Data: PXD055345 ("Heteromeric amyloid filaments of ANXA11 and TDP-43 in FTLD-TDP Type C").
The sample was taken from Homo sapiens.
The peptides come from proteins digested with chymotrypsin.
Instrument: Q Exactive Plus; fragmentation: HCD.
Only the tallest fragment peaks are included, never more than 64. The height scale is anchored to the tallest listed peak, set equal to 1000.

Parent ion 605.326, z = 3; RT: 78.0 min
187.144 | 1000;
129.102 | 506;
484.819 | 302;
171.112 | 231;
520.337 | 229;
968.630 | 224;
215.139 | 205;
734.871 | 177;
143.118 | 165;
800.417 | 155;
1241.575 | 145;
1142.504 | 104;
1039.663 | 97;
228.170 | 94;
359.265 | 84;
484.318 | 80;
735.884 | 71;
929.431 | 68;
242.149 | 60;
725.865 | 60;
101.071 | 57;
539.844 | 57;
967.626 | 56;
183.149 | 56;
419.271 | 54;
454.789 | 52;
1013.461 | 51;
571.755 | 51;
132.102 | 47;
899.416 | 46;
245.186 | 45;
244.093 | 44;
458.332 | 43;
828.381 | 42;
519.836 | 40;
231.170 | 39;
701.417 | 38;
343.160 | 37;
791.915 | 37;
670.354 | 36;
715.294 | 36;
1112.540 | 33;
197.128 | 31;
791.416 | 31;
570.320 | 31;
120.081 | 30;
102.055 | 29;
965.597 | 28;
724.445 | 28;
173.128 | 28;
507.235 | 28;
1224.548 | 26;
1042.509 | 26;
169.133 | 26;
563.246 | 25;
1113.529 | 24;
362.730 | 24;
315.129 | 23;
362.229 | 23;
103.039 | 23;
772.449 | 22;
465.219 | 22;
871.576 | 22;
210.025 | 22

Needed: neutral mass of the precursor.
1812.956 Da. Working: subtract the proton mass 1.00728 from the m/z, then multiply by 3.

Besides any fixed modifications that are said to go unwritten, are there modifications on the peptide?
No modifications to list.

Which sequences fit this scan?
TLENERGELANEVKVL, probability 99%

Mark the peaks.
132.102 -> y1 | 231.170 -> y2 | 359.265 -> y3 | 458.332 -> y4 | 701.417 -> y6 | 772.449 -> y7 | 800.417 -> y14++ | 215.139 -> b2 | 929.431 -> b8 | 465.219 -> b8++ | 1042.509 -> b9 | 791.416 -> y14-H2O++ | 197.128 -> b2-H2O | 187.144 -> a2 | 315.129 -> internal-ANE | 343.160 -> internal-NEV | 102.055 -> imm. E | 791.915 -> y14-H2O++ isotope